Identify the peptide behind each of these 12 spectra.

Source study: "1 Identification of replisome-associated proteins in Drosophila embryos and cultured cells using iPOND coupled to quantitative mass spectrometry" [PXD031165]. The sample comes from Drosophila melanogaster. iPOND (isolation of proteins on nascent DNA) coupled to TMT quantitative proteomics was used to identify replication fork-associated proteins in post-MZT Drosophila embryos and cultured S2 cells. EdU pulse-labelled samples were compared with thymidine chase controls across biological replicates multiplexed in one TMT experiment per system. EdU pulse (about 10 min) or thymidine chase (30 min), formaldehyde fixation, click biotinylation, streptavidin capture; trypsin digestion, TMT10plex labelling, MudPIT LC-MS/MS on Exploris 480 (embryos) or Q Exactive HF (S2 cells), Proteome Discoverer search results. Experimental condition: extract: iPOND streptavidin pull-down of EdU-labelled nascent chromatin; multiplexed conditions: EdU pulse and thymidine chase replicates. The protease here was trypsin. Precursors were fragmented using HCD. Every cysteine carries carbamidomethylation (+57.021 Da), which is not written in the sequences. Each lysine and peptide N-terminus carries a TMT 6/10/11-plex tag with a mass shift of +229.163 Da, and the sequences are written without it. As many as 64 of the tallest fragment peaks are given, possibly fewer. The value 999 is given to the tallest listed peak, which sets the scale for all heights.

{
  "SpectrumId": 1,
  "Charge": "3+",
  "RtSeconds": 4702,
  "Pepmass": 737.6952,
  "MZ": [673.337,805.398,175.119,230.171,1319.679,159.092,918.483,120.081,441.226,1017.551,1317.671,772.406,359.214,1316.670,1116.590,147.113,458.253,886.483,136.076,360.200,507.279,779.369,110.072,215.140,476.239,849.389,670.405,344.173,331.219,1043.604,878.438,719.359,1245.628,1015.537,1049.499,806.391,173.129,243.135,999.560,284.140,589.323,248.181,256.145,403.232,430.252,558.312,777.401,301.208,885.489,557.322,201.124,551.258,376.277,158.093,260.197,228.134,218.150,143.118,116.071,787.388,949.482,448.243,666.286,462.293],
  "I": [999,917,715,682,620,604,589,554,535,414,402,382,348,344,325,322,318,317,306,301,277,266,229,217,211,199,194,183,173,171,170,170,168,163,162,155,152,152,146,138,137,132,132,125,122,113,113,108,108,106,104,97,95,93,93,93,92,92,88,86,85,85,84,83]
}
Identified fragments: 175.12 -> y1, 230.17 -> tag ion, 159.09 -> immonium W, 136.08 -> immonium Y, 360.20 -> y3, 507.28 -> b2, 849.39 -> y7, 719.36 -> b4, 1049.50 -> b7, 806.39 -> b5, 158.09 -> y1-NH3
Top candidate: YNPDSWGLSICTIDGQR (probable)
Precursor mass error: +0.4 ppm; Bond coverage: 7 of 16; Measured neutral mass: 2210.064 Da

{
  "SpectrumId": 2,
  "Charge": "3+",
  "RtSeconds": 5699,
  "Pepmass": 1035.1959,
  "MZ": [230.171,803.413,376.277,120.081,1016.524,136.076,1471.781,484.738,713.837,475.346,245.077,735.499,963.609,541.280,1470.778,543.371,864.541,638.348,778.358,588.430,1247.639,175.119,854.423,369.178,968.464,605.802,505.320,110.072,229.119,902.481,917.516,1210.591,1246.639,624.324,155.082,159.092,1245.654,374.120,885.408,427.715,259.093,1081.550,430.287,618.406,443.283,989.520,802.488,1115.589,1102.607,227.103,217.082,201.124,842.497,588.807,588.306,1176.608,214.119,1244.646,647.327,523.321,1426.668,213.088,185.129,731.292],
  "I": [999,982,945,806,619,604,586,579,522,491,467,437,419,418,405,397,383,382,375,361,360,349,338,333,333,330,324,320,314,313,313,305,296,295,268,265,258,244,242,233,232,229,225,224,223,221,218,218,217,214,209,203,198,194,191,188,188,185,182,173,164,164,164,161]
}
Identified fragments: 230.17 -> tag ion, 376.28 -> y1, 120.08 -> immonium F, 484.74 -> b7^2, 713.84 -> b11^2, 475.35 -> y2, 245.08 -> int DE, 735.50 -> y4, 963.61 -> y6, 541.28 -> b8^2, 864.54 -> y5, 638.35 -> b4, 778.36 -> b12^2, 588.43 -> y3, 854.42 -> b6, 968.46 -> b7, 605.80 -> b9^2, 110.07 -> immonium H, 229.12 -> int EV, 1210.59 -> b9, 374.12 -> int DEE, 885.41 -> b14^2, 427.72 -> b6^2, 259.09 -> int EE, 1081.55 -> b8, 217.08 -> int DT, 201.12 -> int EV-CO, 523.32 -> b3, 1426.67 -> b11
Top candidate: GHVDTDNLETDEVDEEIVEFLVK (confident)
Precursor mass error: +0.3 ppm; Bond coverage: 15 of 22; Organism: Drosophila melanogaster; Measured neutral mass: 3102.566 Da

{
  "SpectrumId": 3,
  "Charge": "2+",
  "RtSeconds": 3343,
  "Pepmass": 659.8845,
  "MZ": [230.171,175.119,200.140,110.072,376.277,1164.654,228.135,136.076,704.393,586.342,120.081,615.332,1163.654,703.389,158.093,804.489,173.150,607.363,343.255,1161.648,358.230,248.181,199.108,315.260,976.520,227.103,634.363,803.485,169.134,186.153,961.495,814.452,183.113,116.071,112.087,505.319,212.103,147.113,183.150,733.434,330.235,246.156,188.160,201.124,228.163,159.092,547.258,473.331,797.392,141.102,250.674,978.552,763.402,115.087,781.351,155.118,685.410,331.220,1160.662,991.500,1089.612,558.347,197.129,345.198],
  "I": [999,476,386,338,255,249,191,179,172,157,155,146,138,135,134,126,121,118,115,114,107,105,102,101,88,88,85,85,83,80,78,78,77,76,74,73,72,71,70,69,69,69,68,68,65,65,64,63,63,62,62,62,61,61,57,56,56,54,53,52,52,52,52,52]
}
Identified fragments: 230.17 -> tag ion, 376.28 -> y1, 586.34 -> b3, 343.26 -> b1, 315.26 -> a1, 976.52 -> y6, 634.36 -> y3, 814.45 -> b5, 505.32 -> y2, 733.43 -> y4, 685.41 -> b4, 558.35 -> a3
Top candidate: LNEVEEK (probable)
Precursor mass error: -0.1 ppm; Bond coverage: 5 of 6; Organism: Drosophila melanogaster; Measured neutral mass: 1317.754 Da

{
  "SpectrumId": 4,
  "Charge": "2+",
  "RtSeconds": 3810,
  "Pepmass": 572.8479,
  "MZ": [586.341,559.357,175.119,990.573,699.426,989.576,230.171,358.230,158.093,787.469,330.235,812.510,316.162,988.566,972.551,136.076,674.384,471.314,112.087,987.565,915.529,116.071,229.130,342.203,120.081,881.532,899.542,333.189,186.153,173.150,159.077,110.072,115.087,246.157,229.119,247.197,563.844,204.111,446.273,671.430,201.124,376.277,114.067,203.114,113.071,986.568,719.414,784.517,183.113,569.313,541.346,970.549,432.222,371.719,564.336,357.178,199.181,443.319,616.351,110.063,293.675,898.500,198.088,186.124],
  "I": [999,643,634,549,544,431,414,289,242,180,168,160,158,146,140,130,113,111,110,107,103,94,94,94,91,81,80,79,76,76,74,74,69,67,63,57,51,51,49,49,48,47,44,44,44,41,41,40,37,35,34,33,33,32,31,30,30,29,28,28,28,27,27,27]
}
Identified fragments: 586.34 -> b3, 559.36 -> y5, 175.12 -> y1, 699.43 -> b4, 230.17 -> tag ion, 358.23 -> b1, 158.09 -> y1-NH3, 787.47 -> y7, 330.24 -> a1, 812.51 -> b5, 316.16 -> y3-NH3, 674.38 -> y6, 471.31 -> b2, 112.09 -> immonium R-NH3, 229.13 -> y2-NH3, 342.20 -> int LDL, 881.53 -> b6-H2O, 899.54 -> b6, 333.19 -> y3, 159.08 -> int SA, 246.16 -> y2, 229.12 -> int LD, 563.84 -> precursor-H2O^2, 446.27 -> y4, 671.43 -> a4, 201.12 -> int IS, 784.52 -> a5, 183.11 -> int IS-H2O, 569.31 -> b3-NH3, 541.35 -> y5-H2O, 564.34 -> precursor-NH3^2, 443.32 -> a2
Top candidate: QLDLISAR (confident)
Precursor mass error: -0.2 ppm; Bond coverage: 7 of 7; Organism: Drosophila melanogaster; Measured neutral mass: 1143.681 Da

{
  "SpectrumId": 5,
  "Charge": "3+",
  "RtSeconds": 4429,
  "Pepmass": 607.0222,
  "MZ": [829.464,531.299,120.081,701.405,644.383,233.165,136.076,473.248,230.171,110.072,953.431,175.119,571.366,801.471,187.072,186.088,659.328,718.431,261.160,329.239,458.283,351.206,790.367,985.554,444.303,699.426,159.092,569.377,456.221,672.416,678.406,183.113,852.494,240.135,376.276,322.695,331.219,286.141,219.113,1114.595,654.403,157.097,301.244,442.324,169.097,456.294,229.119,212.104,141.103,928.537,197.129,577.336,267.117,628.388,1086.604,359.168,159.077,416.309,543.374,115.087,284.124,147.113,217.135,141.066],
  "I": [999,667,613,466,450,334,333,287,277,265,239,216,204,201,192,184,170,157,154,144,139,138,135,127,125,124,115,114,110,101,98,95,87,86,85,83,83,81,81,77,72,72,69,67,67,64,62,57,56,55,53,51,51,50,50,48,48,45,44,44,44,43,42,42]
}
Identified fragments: 230.17 -> tag ion, 175.12 -> y1, 571.37 -> b3, 329.24 -> b1, 458.28 -> b2, 569.38 -> y5, 672.42 -> b4, 852.49 -> y8, 654.40 -> b4-H2O, 301.24 -> a1, 456.29 -> y4, 543.37 -> a3
Top candidate: VELTPPTPADIPAIR (probable)
Precursor mass error: -0.3 ppm; Bond coverage: 8 of 14; Organism: Drosophila melanogaster; Measured neutral mass: 1818.045 Da

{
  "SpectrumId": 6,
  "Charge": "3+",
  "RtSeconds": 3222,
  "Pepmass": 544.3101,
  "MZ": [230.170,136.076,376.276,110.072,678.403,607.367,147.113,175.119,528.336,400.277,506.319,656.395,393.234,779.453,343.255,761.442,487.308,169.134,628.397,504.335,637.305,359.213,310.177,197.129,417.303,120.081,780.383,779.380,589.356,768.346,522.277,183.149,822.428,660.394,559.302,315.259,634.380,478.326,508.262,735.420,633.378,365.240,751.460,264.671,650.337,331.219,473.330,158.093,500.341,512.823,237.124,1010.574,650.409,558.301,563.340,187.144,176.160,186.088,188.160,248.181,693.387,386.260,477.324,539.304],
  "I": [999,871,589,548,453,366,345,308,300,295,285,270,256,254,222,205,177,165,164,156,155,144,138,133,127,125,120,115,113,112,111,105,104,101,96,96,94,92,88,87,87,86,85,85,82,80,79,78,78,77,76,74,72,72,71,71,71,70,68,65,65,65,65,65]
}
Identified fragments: 230.17 -> tag ion, 376.28 -> y1, 528.34 -> b3, 400.28 -> b2, 656.40 -> b4, 343.26 -> b1, 487.31 -> y2-NH3, 628.40 -> a4, 504.34 -> y2, 315.26 -> a1, 633.38 -> y3, 500.34 -> a3
Top candidate: IGQQLNDEQK (confident)
Precursor mass error: -0.4 ppm; Bond coverage: 7 of 9; Organism: Drosophila melanogaster; Measured neutral mass: 1629.908 Da

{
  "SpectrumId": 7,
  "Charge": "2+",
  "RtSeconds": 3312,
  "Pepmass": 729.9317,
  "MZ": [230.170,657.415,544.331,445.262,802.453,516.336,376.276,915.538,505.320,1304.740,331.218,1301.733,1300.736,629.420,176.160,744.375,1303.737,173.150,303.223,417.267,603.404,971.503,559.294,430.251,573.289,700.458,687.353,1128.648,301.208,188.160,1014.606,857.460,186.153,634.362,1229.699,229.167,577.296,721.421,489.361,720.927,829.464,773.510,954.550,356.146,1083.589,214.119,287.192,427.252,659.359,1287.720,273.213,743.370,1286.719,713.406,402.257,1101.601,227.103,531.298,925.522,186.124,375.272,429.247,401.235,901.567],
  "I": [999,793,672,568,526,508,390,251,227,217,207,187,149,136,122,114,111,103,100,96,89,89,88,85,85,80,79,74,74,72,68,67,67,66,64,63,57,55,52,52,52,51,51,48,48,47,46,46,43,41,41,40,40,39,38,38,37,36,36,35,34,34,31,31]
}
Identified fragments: 230.17 -> tag ion, 657.42 -> b4, 544.33 -> b3, 445.26 -> b2, 802.45 -> y5, 516.34 -> a3, 376.28 -> y1, 915.54 -> y6, 505.32 -> y2, 331.22 -> b1, 629.42 -> a4, 303.22 -> a1, 417.27 -> a2, 1128.65 -> y8, 1014.61 -> y7, 634.36 -> y3, 721.42 -> precursor-NH3^2, 720.93 -> precursor-H2O^2, 954.55 -> b7, 356.15 -> int PEE, 1083.59 -> b8, 214.12 -> int NV, 427.25 -> b2-H2O, 713.41 -> y4-H2O, 227.10 -> int PE, 186.12 -> int NV-CO
Top candidate: TNVLAPEEK (confident)
Precursor mass error: -0.5 ppm; Bond coverage: 7 of 8; Organism: Drosophila melanogaster; Measured neutral mass: 1457.849 Da

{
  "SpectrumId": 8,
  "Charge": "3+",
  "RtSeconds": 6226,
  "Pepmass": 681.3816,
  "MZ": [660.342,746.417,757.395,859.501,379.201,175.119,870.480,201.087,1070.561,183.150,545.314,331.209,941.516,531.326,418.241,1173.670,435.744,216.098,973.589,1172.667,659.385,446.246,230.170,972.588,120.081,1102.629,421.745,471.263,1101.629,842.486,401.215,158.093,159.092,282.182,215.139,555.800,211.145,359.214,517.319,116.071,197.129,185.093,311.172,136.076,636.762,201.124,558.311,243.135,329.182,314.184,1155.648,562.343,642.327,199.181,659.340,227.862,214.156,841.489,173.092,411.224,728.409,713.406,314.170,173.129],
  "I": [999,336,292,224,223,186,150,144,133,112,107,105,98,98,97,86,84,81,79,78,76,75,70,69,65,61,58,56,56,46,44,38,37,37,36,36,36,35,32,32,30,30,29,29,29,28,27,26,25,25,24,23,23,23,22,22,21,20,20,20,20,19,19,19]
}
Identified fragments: 660.34 -> b4, 746.42 -> y7, 757.40 -> b5, 859.50 -> y8, 175.12 -> y1, 870.48 -> b6, 201.09 -> int AE, 1070.56 -> b8, 183.15 -> int PI-CO, 545.31 -> b3, 331.21 -> y3, 941.52 -> b7, 531.33 -> y5, 418.24 -> y4, 1173.67 -> y11+i, 216.10 -> int SQ, 973.59 -> y9+i, 1172.67 -> y11, 659.39 -> y6, 446.25 -> b2, 230.17 -> tag ion, 972.59 -> y9, 1102.63 -> y10+i, 421.75 -> y8-NH3^2, 1101.63 -> y10, 842.49 -> a6, 401.22 -> y4-NH3, 158.09 -> y1-NH3, 282.18 -> int PIA, 215.14 -> int EL-CO, 211.15 -> int PI, 359.21 -> b1, 517.32 -> a3, 311.17 -> int LSQ-H2O, 201.12 -> int LS, 243.14 -> int EL, 329.18 -> int LSQ, 314.18 -> y3-NH3, 1155.65 -> y11-NH3, 642.33 -> b4-H2O, 841.49 -> y8-H2O, 173.09 -> int AE-CO, 411.22 -> int PIAE, 728.41 -> y7-H2O, 314.17 -> int IAE, 173.13 -> int LS-CO
Top candidate: ESVDPIAELLSQLSGVR (confident)
Precursor mass error: -1.4 ppm; Bond coverage: 15 of 16; Organism: Drosophila melanogaster; Measured neutral mass: 2041.123 Da

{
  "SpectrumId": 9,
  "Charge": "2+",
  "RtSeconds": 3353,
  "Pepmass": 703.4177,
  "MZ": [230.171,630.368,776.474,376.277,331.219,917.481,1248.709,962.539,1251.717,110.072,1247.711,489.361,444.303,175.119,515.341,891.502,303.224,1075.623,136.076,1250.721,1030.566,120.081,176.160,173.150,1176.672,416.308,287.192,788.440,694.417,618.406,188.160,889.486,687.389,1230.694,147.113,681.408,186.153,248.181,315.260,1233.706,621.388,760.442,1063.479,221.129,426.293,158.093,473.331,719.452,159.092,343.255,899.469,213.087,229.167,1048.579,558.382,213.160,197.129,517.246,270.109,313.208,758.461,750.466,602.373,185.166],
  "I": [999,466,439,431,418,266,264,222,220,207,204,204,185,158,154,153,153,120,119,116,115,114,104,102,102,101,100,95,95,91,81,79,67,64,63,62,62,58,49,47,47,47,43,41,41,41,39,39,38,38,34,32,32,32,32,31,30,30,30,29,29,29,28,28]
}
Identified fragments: 230.17 -> tag ion, 630.37 -> b4, 776.47 -> y5, 376.28 -> y1, 331.22 -> b1, 917.48 -> b7, 962.54 -> y7, 489.36 -> y2, 444.30 -> b2, 515.34 -> b3, 891.50 -> y6, 303.22 -> a1, 1075.62 -> y8, 1030.57 -> b8, 416.31 -> a2, 788.44 -> b6, 694.42 -> precursor-H2O^2, 618.41 -> y3, 889.49 -> a7, 687.39 -> b5, 760.44 -> a6, 426.29 -> b2-H2O, 719.45 -> y4, 899.47 -> b7-H2O, 758.46 -> y5-H2O, 602.37 -> a4
Top candidate: TIADGTEIK (confident)
Precursor mass error: -1.5 ppm; Bond coverage: 8 of 8; Organism: Drosophila melanogaster; Measured neutral mass: 1404.821 Da

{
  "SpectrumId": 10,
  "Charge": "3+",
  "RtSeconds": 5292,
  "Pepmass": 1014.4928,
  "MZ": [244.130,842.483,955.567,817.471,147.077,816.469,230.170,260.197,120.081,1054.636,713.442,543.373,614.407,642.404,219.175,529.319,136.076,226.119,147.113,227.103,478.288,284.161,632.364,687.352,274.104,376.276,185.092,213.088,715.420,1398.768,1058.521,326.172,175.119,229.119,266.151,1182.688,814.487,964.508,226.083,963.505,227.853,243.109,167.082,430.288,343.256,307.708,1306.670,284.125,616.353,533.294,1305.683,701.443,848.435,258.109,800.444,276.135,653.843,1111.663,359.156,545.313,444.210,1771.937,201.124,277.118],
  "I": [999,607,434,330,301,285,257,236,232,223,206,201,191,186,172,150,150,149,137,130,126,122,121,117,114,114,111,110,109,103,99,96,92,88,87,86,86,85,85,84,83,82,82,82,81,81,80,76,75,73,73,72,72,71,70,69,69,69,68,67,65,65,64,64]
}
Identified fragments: 244.13 -> y2, 147.08 -> y1, 816.47 -> b6, 230.17 -> tag ion, 120.08 -> immonium F, 543.37 -> b3, 614.41 -> b4, 226.12 -> y2-H2O, 227.10 -> y2-NH3, 284.16 -> int PSV, 274.10 -> int ASD, 266.15 -> int PSV-H2O, 964.51 -> b7+i, 963.51 -> b7, 430.29 -> b2, 701.44 -> b5, 359.16 -> y3
Top candidate: SLLASDM[+15.9949]VNQIPSVFQTEFENSDPQ (probable)
Precursor mass error: +0.9 ppm; Bond coverage: 9 of 24; Organism: Drosophila melanogaster; Measured neutral mass: 3040.457 Da

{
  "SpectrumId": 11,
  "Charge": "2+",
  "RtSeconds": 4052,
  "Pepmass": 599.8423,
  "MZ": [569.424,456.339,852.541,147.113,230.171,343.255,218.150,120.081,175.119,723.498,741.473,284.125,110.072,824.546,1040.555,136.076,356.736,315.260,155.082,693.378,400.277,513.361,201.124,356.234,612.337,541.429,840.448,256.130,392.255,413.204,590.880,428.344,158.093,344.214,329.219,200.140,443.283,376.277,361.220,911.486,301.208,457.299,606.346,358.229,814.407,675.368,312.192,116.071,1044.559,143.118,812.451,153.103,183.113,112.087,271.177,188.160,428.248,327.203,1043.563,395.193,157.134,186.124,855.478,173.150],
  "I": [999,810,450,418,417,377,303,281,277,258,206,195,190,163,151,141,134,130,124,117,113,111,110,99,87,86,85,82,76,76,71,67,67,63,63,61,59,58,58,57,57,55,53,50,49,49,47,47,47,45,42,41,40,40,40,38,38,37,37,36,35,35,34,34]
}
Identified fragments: 230.17 -> tag ion, 120.08 -> immonium F, 175.12 -> y1, 136.08 -> immonium Y, 693.38 -> b4, 840.45 -> b5, 158.09 -> y1-NH3, 344.21 -> b1, 443.28 -> b2, 911.49 -> b6, 606.35 -> b3, 675.37 -> b4-H2O, 812.45 -> a5, 112.09 -> immonium R-NH3, 271.18 -> y2-NH3, 855.48 -> y7
Top candidate: NVYSFAIR (confident)
Precursor mass error: -0.7 ppm; Bond coverage: 7 of 7; Organism: Drosophila melanogaster; Measured neutral mass: 1197.670 Da

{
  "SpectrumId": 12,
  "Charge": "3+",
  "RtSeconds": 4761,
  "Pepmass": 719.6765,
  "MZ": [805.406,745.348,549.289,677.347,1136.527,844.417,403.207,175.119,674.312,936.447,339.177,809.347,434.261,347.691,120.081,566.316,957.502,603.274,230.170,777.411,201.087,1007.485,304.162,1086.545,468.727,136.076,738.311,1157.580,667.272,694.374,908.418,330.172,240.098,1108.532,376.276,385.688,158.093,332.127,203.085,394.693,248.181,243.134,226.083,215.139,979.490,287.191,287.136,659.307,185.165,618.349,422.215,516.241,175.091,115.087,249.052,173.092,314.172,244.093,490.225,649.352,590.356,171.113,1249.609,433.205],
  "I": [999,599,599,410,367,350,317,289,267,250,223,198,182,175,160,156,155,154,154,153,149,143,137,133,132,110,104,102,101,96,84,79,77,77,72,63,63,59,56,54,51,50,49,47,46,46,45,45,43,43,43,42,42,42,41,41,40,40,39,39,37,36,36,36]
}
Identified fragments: 805.41 -> b5, 745.35 -> y7-CH4SO, 549.29 -> b3, 677.35 -> b4, 1136.53 -> b8, 844.42 -> y8-CH4SO, 175.12 -> y1, 674.31 -> y6-CH4SO, 936.45 -> b6, 809.35 -> y7, 434.26 -> b2, 120.08 -> immonium F, 957.50 -> y9-CH4SO, 603.27 -> y5-CH4SO, 230.17 -> tag ion, 777.41 -> a5, 201.09 -> int AE, 1007.49 -> b7, 304.16 -> y2, 1086.55 -> y10-CH4SO, 738.31 -> y6, 1157.58 -> y11-CH4SO, 667.27 -> y5, 908.42 -> y8, 1108.53 -> a8, 158.09 -> y1-NH3, 332.13 -> int MAE, 203.09 -> int MA, 243.13 -> int EL, 215.14 -> int EL-CO, 979.49 -> a7, 287.19 -> b1, 287.14 -> y2-NH3, 516.24 -> y4-CH4SO, 175.09 -> int MA-CO, 173.09 -> int AE-CO, 314.17 -> int AEL, 244.09 -> int DQ, 649.35 -> a4, 171.11 -> int VA, 1249.61 -> b9, 433.21 -> y3
Top candidate: GFDQQMAELVAASM[+15.9949]EER (confident)
Precursor mass error: -0.2 ppm; Bond coverage: 15 of 16; Organism: Drosophila melanogaster; Measured neutral mass: 2156.008 Da